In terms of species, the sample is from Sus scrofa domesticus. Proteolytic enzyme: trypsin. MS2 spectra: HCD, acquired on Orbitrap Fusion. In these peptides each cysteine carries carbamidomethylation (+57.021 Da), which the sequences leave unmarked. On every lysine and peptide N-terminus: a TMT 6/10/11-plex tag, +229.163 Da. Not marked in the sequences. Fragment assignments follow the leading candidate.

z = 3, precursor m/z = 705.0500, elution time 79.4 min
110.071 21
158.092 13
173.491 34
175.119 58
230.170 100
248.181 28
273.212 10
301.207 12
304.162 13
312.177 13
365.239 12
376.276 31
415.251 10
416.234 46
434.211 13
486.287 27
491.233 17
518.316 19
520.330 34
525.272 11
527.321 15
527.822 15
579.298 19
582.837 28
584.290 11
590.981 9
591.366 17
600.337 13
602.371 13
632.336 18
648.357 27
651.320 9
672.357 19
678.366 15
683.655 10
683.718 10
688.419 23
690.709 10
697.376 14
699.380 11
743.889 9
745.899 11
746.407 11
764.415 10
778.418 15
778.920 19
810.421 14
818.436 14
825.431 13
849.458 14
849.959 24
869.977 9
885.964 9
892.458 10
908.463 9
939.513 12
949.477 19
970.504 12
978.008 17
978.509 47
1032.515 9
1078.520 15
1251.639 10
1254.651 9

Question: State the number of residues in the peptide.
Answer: The peptide has 14 residues.

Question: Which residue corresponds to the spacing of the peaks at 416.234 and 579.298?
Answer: Taking the difference yields 163.064, in agreement with tyrosine (Y), residue mass 163.063.

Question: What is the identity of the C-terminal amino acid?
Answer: R, arginine.

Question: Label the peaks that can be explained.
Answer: 175.119 y1, 304.162 y2, 818.436 y7, 949.477 y8, 1078.520 y9, 849.458 y12++, 301.207 b1, 416.234 b2, 579.298 b3, 678.366 b4, 518.316 b5++, 582.837 b6++, 648.357 b7++, 869.977 b11++, 158.092 y1-NH3, 273.212 a1, 699.380 p-NH3+++, 230.170 whole tag, 849.959 y12++ M+1

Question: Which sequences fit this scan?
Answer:
* ADYVKEMLTTQAER [near certain]

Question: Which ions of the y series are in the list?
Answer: y1, y2, y7, y8, y9 and y12.

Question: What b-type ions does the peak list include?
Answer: b1, b2, b3, b4, b5, b6, b7 and b11.

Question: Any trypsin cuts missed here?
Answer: Cleavage did not occur after K5; the total is 1.

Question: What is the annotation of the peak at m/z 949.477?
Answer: The ion y8 gives the peak at m/z 949.477; it corresponds to the last 8 residues (MLTTQAER), charge 1+.